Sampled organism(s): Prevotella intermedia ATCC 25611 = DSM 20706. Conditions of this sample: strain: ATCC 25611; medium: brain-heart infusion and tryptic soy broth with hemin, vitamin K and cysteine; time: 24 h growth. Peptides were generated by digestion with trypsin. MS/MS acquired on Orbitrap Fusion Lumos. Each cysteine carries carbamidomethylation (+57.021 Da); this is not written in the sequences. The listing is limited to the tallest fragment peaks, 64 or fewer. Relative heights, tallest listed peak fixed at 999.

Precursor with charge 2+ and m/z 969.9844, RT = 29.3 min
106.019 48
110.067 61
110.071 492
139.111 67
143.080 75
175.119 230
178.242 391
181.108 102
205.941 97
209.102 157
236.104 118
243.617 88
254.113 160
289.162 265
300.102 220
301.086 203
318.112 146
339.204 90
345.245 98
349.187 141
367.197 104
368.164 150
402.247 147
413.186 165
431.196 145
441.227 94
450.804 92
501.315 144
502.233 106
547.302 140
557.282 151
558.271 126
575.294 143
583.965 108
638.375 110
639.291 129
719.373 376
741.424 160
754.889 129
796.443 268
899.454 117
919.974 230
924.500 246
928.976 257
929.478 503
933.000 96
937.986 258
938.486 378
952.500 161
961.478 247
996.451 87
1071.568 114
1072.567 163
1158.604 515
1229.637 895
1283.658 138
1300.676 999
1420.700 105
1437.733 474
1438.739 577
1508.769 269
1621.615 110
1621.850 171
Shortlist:
* (+42.01)-QM(+15.99)LAHAASFQGTHVINR (more likely than not)
Neutral mass: 1937.954 Da
Fragment annotation: 110.071 = immonium H, 143.080 = a1, 175.119 = y1, 181.108 = internal AH-CO, 209.102 = internal AH, 254.113 = b2-CH4SO, 289.162 = y2, 300.102 = b2-H2O, 301.086 = b2-NH3, 318.112 = b2, 367.197 = b3-CH4SO, 402.247 = y3, 413.186 = b3-H2O, 431.196 = b3, 501.315 = y4, 502.233 = b4, 575.294 = b5-CH4SO, 638.375 = y5, 639.291 = b5, 719.373 = y13²⁺, 754.889 = y14²⁺, 796.443 = y7, 924.500 = y8, 937.986 = p-CH4SO²⁺, 938.486 = p-CH4SO²⁺ 13C, 961.478 = p-NH3²⁺, 1071.568 = y9, 1158.604 = y10, 1229.637 = y11, 1283.658 = y12-NH3, 1300.676 = y12, 1420.700 = y13-NH3, 1437.733 = y13, 1438.739 = y13 13C, 1508.769 = y14, 1621.850 = y15